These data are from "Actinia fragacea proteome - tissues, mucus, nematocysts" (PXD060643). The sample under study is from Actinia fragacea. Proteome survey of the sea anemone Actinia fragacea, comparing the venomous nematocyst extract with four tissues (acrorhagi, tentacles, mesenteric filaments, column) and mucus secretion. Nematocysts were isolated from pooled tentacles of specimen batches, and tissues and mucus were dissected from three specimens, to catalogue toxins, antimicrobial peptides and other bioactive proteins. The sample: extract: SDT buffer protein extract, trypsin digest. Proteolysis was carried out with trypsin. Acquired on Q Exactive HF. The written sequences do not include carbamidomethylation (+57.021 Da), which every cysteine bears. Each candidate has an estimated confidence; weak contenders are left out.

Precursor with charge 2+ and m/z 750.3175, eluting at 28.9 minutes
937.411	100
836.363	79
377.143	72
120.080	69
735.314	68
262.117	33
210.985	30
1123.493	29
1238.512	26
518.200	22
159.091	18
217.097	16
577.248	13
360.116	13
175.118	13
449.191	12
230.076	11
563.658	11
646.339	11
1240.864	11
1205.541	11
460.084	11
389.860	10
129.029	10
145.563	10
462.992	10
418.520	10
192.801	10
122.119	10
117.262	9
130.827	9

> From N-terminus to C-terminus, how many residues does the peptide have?
Residues: 12.

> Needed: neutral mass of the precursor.
The expression (m/z − 1.00728) × 2 evaluates to 1498.620 Da.

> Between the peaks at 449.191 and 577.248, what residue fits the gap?
Between the peaks lies a gap of 128.057, matching glutamine (Q), for which the residue mass is 128.059.

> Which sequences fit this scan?
FNDWTTGTQCNR
Confidence in the match: firm, 99%

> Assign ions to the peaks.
{"y8+": 937.411, "y7+": 836.363, "b3+": 377.143, "imm(F)": 120.080, "y6+": 735.314, "b2+": 262.117, "y9+": 1123.493, "y10+": 1238.512, "imm(W)": 159.091, "y4+": 577.248, "b3-NH3+": 360.116, "y1+": 175.118, "y3+": 449.191, "internal ND": 230.076}

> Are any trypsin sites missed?
There are none.

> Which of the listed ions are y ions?
y1, y3, y4, y6, y7, y8, y9 and y10.

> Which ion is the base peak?
The ion at m/z 937.411 is y8+, corresponding to the last 8 residues (TTGTQCNR), charge 1+.

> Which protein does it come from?
Uncharacterized protein LOC116293127 (LOC116293127, A0A6P8HN24, Actinia tenebrosa), residues 119 to 130.